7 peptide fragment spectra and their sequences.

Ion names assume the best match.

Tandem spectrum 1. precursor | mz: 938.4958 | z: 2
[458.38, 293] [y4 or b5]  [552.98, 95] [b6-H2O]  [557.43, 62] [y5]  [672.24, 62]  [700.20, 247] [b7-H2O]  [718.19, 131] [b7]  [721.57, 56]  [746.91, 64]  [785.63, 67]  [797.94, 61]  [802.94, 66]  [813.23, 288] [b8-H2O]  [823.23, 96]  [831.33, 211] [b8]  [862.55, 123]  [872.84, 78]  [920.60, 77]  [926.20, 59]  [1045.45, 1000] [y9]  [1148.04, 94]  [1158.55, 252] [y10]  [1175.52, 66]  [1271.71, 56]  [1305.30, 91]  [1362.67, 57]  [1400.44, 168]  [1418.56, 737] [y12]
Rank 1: SVAEALFLPYDLVPDAR
Estimated probability: 0.90
Elemental formula: C87H134N20O26
Explained intensity: 71%

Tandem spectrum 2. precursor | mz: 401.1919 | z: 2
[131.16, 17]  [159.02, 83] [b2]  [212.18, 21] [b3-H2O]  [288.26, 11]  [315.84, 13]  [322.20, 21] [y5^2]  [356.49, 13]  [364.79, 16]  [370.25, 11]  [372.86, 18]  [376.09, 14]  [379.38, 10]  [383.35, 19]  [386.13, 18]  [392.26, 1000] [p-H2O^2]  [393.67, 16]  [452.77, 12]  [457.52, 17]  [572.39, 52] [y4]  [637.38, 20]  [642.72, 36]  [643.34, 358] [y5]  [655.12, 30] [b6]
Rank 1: GTADYFK
Estimated probability: 0.98
Elemental formula: C37H52N8O12
Explained intensity: 86%
From protein: Os12g0569300 protein (LOC_Os12g38150, Q2QND8)

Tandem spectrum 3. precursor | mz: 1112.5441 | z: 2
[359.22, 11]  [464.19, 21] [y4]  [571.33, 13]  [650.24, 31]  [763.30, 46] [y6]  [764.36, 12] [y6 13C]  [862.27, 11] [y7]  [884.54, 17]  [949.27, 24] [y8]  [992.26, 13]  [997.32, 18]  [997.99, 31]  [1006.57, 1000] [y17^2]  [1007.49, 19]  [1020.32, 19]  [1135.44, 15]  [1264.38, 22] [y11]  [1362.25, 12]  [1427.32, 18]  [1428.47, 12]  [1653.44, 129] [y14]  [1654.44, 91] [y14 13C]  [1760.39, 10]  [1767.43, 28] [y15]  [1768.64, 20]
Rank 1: LVPFNPEYEDASVLWTESK
Estimated probability: 0.99
Elemental formula: C103H150N22O33
Explained intensity: 84%

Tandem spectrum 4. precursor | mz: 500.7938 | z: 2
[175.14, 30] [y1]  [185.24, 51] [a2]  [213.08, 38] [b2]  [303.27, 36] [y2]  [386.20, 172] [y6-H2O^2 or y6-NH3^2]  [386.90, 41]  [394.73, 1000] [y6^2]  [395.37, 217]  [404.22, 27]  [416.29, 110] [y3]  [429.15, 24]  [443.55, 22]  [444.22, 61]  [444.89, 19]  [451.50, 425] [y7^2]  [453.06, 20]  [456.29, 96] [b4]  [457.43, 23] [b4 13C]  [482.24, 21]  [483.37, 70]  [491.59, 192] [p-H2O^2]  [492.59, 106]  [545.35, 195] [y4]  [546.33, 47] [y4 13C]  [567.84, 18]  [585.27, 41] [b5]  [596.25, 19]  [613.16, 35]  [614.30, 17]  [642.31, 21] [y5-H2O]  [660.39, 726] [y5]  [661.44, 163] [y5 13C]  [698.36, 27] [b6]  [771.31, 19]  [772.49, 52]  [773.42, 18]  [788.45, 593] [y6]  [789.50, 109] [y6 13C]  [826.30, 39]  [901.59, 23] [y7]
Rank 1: VLKDELQR
Estimated probability: 0.99
Elemental formula: C43H77N13O14
Explained intensity: 83%

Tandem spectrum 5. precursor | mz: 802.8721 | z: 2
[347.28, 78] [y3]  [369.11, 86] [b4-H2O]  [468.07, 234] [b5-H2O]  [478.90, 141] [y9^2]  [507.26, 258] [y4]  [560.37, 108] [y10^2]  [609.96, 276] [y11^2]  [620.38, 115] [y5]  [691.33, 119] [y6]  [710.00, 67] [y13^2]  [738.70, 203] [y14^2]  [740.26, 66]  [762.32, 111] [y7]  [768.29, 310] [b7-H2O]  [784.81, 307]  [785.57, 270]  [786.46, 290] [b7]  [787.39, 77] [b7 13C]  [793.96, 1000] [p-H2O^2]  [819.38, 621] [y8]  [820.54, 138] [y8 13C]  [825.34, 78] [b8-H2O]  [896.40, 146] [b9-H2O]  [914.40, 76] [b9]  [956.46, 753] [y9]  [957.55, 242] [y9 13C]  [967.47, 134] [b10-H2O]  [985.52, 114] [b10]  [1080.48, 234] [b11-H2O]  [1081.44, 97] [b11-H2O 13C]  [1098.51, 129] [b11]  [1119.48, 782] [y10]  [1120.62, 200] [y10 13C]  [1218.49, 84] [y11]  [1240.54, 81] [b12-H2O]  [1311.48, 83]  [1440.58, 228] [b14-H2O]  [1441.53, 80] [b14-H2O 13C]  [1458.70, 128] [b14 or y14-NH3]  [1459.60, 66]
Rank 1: EGAEVYHGAALC(+57.02)AEK
Estimated probability: 0.99
Elemental formula: C68H105N19O24S
Explained intensity: 91%
From protein: Os01g0210600 protein (Os01g0210600, Q9LE07)

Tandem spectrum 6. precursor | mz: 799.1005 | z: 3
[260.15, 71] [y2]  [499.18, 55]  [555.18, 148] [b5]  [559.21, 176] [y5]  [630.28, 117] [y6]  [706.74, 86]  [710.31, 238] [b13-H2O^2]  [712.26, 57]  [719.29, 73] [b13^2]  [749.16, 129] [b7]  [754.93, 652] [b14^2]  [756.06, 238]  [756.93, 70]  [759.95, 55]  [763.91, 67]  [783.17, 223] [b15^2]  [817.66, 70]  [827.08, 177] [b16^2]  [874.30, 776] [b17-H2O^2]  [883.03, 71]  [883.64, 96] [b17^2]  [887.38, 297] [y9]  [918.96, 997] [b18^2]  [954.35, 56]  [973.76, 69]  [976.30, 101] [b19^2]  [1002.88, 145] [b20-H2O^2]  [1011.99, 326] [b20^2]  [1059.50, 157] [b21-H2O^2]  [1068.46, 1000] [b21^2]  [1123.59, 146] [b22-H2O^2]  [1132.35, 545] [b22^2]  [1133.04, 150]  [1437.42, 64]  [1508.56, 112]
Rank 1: AINQQPPFEVLSLAGSIADALQI
Estimated probability: 0.90
Elemental formula: C108H175N27O34
Explained intensity: 84%
From protein: Ribose-phosphate pyrophosphokinase 4 (Os02g0714600, Q6ZFT5)

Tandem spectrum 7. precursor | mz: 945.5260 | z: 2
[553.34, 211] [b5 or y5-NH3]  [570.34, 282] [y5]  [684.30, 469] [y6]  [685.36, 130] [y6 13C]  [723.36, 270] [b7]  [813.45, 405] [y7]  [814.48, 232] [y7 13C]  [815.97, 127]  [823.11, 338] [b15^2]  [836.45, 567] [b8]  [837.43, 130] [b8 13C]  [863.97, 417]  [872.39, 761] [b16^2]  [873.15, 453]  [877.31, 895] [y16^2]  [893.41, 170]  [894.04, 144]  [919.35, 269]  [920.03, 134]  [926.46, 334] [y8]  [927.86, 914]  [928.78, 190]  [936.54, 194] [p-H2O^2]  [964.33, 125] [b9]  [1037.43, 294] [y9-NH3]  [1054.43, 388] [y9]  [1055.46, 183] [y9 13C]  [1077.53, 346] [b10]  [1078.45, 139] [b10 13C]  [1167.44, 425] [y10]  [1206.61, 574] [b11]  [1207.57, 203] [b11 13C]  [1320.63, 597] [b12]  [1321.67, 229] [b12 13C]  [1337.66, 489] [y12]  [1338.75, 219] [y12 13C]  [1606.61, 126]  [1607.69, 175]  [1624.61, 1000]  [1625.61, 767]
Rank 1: HKGTEGLIQIENPNLVK
Estimated probability: 0.99
Elemental formula: C83H140N24O26
Explained intensity: 66%
From protein: Os01g0752800 protein (Os01g0752800, A0A0P0V890)

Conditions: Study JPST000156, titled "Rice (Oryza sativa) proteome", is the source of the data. The sample was obtained from Oryza sativa. The peptides come from proteins digested with trypsin. Spectra from LTQ Orbitrap. Fragments were measured at unit resolution, so match them within 0.5 m/z.